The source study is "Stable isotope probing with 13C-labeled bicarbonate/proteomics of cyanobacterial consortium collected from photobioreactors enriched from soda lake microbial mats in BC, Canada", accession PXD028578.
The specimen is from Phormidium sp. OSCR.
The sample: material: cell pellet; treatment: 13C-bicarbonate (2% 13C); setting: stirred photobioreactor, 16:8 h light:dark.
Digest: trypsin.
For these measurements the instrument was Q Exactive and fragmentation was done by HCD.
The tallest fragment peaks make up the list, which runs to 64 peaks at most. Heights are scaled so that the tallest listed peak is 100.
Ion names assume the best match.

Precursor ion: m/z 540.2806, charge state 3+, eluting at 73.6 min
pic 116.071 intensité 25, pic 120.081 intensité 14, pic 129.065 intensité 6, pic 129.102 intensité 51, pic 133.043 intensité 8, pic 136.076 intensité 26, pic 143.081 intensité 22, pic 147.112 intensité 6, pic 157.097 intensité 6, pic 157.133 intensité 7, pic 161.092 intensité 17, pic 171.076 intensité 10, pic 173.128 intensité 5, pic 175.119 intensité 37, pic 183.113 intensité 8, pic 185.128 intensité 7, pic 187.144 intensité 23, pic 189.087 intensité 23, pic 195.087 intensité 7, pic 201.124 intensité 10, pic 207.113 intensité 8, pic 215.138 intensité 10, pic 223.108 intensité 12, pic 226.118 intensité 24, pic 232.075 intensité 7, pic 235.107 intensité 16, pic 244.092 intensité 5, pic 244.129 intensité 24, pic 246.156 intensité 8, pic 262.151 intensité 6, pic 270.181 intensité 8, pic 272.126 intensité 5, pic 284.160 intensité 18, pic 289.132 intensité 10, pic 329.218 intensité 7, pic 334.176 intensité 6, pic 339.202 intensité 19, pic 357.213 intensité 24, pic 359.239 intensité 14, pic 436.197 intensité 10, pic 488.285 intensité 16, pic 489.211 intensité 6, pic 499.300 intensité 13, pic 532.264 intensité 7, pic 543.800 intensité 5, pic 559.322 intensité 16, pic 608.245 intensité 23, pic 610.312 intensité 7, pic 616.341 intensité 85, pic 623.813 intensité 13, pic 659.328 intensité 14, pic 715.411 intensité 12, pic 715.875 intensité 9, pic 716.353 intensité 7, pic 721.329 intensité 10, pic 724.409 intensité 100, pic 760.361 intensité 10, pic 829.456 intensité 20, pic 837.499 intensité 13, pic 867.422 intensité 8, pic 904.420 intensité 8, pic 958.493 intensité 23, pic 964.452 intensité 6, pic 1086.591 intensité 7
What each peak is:
y1 +R 175.119
y2 +A 246.156
y3 +I 359.239
y4 +E 488.285
y5 +A 559.322
y6 +G 616.341
y7 +V 715.411
y8 +N 829.456
y9 +E 958.493
y10 +K 1086.591
y10++ 543.800
y11++ +C(+57.02) 623.813
y12++ +A 659.328
y13++ +L 715.875
b2 +ST 189.087
b8 904.420
b2-H2O 171.076
b3-H2O 284.160
a2 161.092
AC(+57.02)KE internal 489.211
Imm-C(cam) 133.043
Proposed sequence: STLAC(+57.02)KENVGAEIAR 99%
PTMs: carbamidomethylation on C5
Monoisotopic mass: 1617.8145 Da
Observed mass: 1617.820 Da
Order not shown by the fragments: S1-T2